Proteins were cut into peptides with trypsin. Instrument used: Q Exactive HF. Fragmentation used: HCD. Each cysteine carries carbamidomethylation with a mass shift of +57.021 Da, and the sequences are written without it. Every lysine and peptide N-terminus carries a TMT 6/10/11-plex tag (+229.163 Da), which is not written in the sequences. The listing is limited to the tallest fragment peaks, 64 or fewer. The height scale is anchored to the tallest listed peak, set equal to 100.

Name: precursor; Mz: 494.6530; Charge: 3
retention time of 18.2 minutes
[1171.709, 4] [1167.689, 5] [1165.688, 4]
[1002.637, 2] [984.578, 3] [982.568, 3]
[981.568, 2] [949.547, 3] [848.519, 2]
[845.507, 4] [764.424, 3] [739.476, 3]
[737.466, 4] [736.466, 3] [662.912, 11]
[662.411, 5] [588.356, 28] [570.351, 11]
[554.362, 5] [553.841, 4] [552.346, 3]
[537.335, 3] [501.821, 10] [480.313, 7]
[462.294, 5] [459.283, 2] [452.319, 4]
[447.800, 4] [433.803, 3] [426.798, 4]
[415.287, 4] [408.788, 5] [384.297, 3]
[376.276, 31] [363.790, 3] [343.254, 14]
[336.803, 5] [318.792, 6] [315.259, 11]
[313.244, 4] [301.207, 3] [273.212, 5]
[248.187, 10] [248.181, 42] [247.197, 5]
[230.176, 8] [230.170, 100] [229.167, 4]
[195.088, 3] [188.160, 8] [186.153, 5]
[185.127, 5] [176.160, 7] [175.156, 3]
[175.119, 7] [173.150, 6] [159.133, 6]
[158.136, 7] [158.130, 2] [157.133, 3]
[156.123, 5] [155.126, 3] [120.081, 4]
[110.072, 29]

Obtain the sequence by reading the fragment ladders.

The precursor appears at m/z 494.6530 with charge 3+; its neutral mass is 1480.937 Da.

y series, C-terminal end first, starting from the mass of water plus a proton (19.018):
y1 376.276: +357.258 = K(+229.16)
y3 588.356: +212.080 = perhaps D + P (order unknown)
y5 1002.637: +414.281 = perhaps G + K(+229.16) (order unknown)
Last y ion to whole peptide (MH+): 479.31 = perhaps H + L/I, after taking off the terminal +229.16 (order unknown)

The b-ion series, read from the N-terminus, with a start of 1.007 (one proton):
b1 343.254: +342.247 = L/I with the terminal +229.16
b2 480.313: +137.059 = H
b3 537.335: +57.022 = G

Given the precursor mass, the b ion at 537.335 and the y ion at 588.356 break bonds that are 357.26 apart: K(+229.16)

From these steps alone: LHGK<gap 212.080>K. L stands for leucine or isoleucine, which have the same mass.

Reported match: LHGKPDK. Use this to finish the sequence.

PD accounts for the 212.080 gap (calc. 212.080).
Whole peptide: calculated 1480.933 Da, measured 1480.937.

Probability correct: 98%
Peak identities:
110.072: imm. H
230.170: whole tag
315.259: a1
343.254: b1
376.276: y1
447.800: b4 2+
452.319: a2
480.313: b2
501.821: y5 2+
537.335: b3
552.346: internal HGK
553.841: b6 2+
570.351: y6 2+
588.356: y3
1002.637: y5